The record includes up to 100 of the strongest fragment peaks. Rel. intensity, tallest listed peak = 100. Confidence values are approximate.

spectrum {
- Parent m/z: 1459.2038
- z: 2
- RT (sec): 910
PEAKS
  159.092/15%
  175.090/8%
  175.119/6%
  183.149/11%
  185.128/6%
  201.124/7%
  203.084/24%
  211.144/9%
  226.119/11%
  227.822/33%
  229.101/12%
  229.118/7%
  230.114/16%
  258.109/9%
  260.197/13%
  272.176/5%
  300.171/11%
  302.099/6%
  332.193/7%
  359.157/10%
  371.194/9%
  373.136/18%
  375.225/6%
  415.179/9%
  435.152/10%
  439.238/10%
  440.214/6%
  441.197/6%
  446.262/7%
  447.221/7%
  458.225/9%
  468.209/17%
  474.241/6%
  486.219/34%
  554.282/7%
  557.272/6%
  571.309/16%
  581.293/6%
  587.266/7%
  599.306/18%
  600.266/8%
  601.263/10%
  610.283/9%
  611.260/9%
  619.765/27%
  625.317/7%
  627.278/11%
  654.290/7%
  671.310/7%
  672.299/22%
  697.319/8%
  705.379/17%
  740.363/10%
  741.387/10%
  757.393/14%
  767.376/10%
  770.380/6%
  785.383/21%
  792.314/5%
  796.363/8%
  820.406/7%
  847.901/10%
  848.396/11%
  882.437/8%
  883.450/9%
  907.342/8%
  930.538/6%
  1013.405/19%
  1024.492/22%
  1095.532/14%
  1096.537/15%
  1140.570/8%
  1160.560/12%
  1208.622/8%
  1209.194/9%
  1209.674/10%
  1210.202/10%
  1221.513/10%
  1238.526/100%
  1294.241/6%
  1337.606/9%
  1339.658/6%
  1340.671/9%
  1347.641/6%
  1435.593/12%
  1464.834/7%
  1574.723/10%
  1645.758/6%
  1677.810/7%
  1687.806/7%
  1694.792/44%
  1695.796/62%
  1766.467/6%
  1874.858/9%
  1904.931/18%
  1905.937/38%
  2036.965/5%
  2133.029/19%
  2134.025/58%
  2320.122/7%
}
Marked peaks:
260.197  y2 +LK
375.225  y3 +D
446.262  y4 +A
705.379  y7 +STA
820.406  y8 +D
1024.492  y10 +GF
1095.532  y11 +A
1208.622  y12 +L
1339.658  y13 +M
1694.792  y16 +PEE
847.901  y16²⁺
1904.931  y18 +PI
2133.029  y20 +PM
185.128  b2 +IA
371.194  b4 +GE
486.219  b5 +D
599.306  b6 +I
785.383  b7 +W
882.437  b8 +P
468.209  b5-H2O
581.293  b6-H2O
767.376  b7-H2O
458.225  a5
571.309  a6
757.393  a7
258.109  internal AGE
302.099  internal GED
359.157  internal TAAD
373.136  internal AGED
415.179  internal WPM
439.238  internal PMPI
600.266  internal PEEML
671.310  internal PEEMLA
697.319  internal PIPEEM
159.092  imm. W
848.396  y16²⁺ isotope
1096.537  y11 isotope
1340.671  y13 isotope
1695.796  y16 isotope
1905.937  y18 isotope
Likeliest peptide: IAGEDIWPMPIPEEMLAGFDSTAADLK
Assignment confidence: 50%
Alternative assignments: LAGEDIWPMPIPEEMLAGFDSTAADLK (prob. 50%)
The I/L forms fit the peaks equally well.
Neutral mass: 2916.393 Da

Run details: Bacterial colonies isolated from retail chicken meat, screened with a chromogenic hippuricase assay for Campylobacter jejuni, were analysed by shotgun proteomics to verify species identity. Isolates with both positive and negative enzymatic results were included. Sample conditions: material: bacterial colonies isolated from retail chicken meat; medium: selective agar, microaerobic, 37 °C; extract: whole-cell lysate, in-gel trypsin digest. Peptides were generated by digestion with trypsin. Measurements were performed with Orbitrap Exploris 240 as the instrument.